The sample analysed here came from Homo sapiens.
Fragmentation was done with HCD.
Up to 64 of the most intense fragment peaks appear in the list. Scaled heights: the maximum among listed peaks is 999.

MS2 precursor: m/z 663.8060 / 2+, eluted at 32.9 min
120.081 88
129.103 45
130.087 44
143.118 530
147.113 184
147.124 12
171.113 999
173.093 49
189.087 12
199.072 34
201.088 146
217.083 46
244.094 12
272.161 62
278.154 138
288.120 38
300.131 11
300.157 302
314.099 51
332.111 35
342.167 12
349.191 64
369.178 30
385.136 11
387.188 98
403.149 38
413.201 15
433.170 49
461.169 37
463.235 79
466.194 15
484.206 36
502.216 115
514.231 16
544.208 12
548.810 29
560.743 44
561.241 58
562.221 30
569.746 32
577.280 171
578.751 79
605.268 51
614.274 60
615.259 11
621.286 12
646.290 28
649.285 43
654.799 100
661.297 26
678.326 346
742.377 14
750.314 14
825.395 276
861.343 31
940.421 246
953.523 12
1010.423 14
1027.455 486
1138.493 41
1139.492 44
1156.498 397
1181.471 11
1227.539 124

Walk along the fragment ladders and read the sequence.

With m/z 663.8060 and charge 2+, the precursor has a neutral mass of 1325.597 Da.

y series (read from the C-terminus; start 19.018, water plus a proton):
y1 147.113: +128.095 = K
y2 278.154: +131.041 = M
y3 349.191: +71.037 = A
y4 463.235: +114.044 = N
y5 577.280: +114.045 = N
y6 678.326: +101.046 = T
y7 825.395: +147.069 = F
y8 940.421: +115.026 = D
y9 1027.455: +87.034 = S
y10 1156.498: +129.043 = E
y11 1227.539: +71.041 = A
Beyond the last y ion, up to the whole peptide (MH+): 99.07 = V

In the b series, reading runs from the N-terminus and begins at a proton (1.007):
b2 171.113: +170.106 = a mass that would fit A + V, or G + L/I
b3 300.157: +129.044 = E
b4 387.188: +87.031 = S
b5 502.216: +115.028 = D
b6 649.285: +147.069 = F

This spectrum was matched to VAESDFTNNAMK, which has a computed mass of 1325.592 Da.

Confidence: 0.99
Fragment annotation: 147.113 y1, 278.154 y2, 349.191 y3, 463.235 y4, 577.280 y5, 678.326 y6, 825.395 y7, 413.201 y7++, 940.421 y8, 1027.455 y9, 514.231 y9++, 1156.498 y10, 578.751 y10++, 1227.539 y11, 614.274 y11++, 171.113 b2, 300.157 b3, 387.188 b4, 502.216 b5, 649.285 b6, 129.103 y1-H2O, 130.087 y1-NH3, 661.297 y6-NH3, 1010.423 y9-NH3, 1138.493 y10-H2O, 569.746 y10-H2O++, 605.268 y11-H2O++, 369.178 b4-H2O, 484.206 b5-H2O, 143.118 a2, 272.161 a3, 621.286 a6, 654.799 precursor-H2O++, 173.093 AE-CO internal, 189.087 ES-CO internal, 199.072 ES-H2O internal, 201.088 AE internal, 217.083 ES internal, 288.120 AES internal, 300.131 NNA internal, 314.099 ESD-H2O internal, 332.111 ESD internal, 403.149 AESD internal, 120.081 imm F, 1139.492 y10-H2O isotope